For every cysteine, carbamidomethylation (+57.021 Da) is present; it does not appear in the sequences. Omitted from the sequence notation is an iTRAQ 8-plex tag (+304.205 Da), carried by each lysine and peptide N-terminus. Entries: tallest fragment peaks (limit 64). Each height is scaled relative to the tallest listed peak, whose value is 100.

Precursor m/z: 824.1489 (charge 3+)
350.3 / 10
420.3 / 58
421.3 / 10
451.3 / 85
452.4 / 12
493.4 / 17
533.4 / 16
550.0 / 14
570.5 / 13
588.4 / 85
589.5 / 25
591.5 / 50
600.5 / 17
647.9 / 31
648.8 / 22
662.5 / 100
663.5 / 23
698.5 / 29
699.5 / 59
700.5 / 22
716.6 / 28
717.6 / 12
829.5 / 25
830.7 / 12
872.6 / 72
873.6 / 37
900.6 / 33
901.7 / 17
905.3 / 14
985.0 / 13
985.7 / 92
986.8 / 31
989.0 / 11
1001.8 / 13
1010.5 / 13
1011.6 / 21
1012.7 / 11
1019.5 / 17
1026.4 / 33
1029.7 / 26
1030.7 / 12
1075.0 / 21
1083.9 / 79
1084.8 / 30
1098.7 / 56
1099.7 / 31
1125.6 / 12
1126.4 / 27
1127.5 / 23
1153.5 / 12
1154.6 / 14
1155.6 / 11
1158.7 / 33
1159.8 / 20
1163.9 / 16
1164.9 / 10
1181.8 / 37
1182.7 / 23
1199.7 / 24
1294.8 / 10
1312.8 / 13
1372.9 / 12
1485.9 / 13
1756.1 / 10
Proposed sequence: DLEPLILTIEEAIQHK (prob. 99%)
Molecular formula: C98[13C]14H188N26[15N]2O33 | Calculated mass: 2469.4304 Da | Intensity explained: 79% | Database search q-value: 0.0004 | Neutral mass: 2469.425 Da
Fragment assignments:
420.3,b1
421.3,b1 M+1
451.3,y1
452.4,y1 M+1
493.4,b6++
533.4,b2
550.0,b7++
570.5,y2-H2O
588.4,y2
589.5,y2 M+1
591.5,b8-H2O++
600.5,b8++
662.5,b3
663.5,b3 M+1
698.5,y3-H2O
699.5,y3-NH3
700.5,y3-NH3 M+1
716.6,y3
717.6,y3 M+1
829.5,y4
830.7,y4 M+1
872.6,b5
873.6,b5 M+1
900.6,y5
901.7,y5 M+1
905.3,y13++
985.7,b6
986.8,b6 M+1
1001.8,b15-H2O++
1010.5,b15++
1011.6,y6-H2O
1012.7,y6-H2O M+1
1026.4,y15++
1029.7,y6
1030.7,y6 M+1
1098.7,b7
1099.7,b7 M+1
1158.7,y7
1159.8,y7 M+1
1181.8,b8-H2O
1182.7,b8-H2O M+1
1199.7,b8
1294.8,b9-H2O
1312.8,b9
1372.9,y9
1485.9,y10

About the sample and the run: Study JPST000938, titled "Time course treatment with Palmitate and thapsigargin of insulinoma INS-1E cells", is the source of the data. Organism: Rattus rattus. Sample details: material: INS-1E insulinoma cells; strain: INS-1E. Digestion was done with trypsin. Acquired on LTQ Orbitrap Velos with CID. The fragment scans are low resolution (about ±0.5 m/z).